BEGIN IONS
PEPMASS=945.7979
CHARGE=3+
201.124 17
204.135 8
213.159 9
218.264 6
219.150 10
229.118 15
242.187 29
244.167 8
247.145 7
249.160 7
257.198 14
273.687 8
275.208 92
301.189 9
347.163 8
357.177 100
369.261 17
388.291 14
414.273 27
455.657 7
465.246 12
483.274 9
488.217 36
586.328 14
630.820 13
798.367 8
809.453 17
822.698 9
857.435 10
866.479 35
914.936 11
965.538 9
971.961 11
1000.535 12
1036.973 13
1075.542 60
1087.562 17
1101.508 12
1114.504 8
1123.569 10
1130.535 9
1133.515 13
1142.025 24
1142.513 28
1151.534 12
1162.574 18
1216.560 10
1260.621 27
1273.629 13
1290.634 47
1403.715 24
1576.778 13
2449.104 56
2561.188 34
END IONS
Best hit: LVRPE(cam)VDVMC(cam)TAFHDNEETFLKK
How sure: 0.20
Could also be: LVRPEVD(cam)VMC(cam)TAFHDNEETFLKK [0.15]
These differ only in where the modification sits.
Measured neutral mass: 2834.372 Da
Peak identities (first sequence):
- 213.159: b2+
- 257.198: y2-H2O+
- 275.208: y2+
- 369.261: b3+
- 388.291: y3+
- 483.274: b8++
- 630.820: y10++
- 866.479: b7+
- 965.538: b8+
- 1123.569: y9+
- 1142.513: b19-NH3++
- 1260.621: y10+
- 2449.104: y20-H2O+
- 2561.188: b21+

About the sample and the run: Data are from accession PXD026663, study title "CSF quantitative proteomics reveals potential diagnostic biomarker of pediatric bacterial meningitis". Biological source: Homo sapiens. Experimental condition: material: cerebrospinal fluid. Proteins were subjected to digestion with trypsin. The peptides were measured on Q Exactive. These are deconvoluted peaks, so an ion of higher charge, the precursor included, can appear at its 1+ m/z.